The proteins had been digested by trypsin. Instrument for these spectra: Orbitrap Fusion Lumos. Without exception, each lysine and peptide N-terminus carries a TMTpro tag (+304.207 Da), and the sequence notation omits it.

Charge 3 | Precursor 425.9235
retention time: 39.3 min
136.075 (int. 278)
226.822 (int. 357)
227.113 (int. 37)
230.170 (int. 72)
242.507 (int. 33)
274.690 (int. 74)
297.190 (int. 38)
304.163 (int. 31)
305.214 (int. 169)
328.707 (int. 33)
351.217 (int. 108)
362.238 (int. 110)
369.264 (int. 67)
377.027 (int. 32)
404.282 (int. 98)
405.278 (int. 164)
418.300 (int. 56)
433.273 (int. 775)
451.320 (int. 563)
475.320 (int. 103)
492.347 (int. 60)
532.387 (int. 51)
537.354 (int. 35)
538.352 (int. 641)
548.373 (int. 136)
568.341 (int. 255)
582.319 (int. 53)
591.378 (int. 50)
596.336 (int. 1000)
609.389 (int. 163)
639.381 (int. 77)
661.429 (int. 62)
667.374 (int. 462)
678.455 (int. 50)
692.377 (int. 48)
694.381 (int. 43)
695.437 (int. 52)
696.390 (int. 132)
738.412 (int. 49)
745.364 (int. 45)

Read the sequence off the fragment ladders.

Precursor: m/z 425.9235; charge: 3+; neutral mass: 1274.749 Da.

y ions read from the C-terminal end; the starting point is water plus a proton (19.018):
y1 451.320: +432.302 = K(+304.21)
y2 538.352: +87.032 = S
y3 609.389: +71.037 = A
MH+ minus the last y ion: 666.37 = an unresolved gap

b ions in order from the N-terminus, measured from a proton (1.007):
b1 362.238: +361.231 = G with the terminal +304.21
b2 433.273: +71.035 = A
b3 596.336: +163.063 = Y
b4 667.374: +71.038 = A
b5 738.412: +71.038 = A
Interval from the last b ion to the full peptide (MH+ less H2O): 519.33 = maybe K(+304.21) + S; order not shown

The spectrum matches GAYAASK, whose calculated mass is 1274.748 Da.

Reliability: firm, 98%
Marked peaks:
136.08  immonium Y
305.21  intact tag
362.24  b1
405.28  a2
433.27  b2
451.32  y1
538.35  y2
568.34  a3
591.38  y3-H2O
596.34  b3
609.39  y3
639.38  a4
667.37  b4
738.41  b5